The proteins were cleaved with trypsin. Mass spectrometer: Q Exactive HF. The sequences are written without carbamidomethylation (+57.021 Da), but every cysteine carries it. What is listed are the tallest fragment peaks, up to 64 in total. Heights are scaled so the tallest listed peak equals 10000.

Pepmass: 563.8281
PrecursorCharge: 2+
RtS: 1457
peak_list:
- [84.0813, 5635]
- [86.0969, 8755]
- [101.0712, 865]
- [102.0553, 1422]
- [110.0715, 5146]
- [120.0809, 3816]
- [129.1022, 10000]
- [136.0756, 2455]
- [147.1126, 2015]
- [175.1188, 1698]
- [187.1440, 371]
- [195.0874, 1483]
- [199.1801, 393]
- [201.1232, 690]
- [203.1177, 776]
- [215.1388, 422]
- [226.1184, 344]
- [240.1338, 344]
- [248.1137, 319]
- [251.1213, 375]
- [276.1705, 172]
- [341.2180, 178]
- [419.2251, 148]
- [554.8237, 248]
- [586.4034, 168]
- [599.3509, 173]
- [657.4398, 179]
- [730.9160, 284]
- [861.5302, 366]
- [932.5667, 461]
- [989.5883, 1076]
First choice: HGAGFAGLLKR
How sure: 0.99
Runners-up: none found
Chemical formula: C51H83N17O12
Calculated mass: 1125.6407 Da
Error: +0.8 ppm
Explained intensity: 58%
Measured neutral mass: 1125.642 Da
Peak labels:
* 84.0813 = immonium K-NH3
* 86.0969 = immonium L/I
* 110.0715 = immonium H
* 120.0809 = immonium F
* 175.1188 = y1
* 195.0874 = b2
* 248.1137 = b3-H2O
* 554.8237 = precursor-H2O 2+
* 586.4034 = y5
* 657.4398 = y6
* 861.5302 = y8
* 932.5667 = y9
* 989.5883 = y10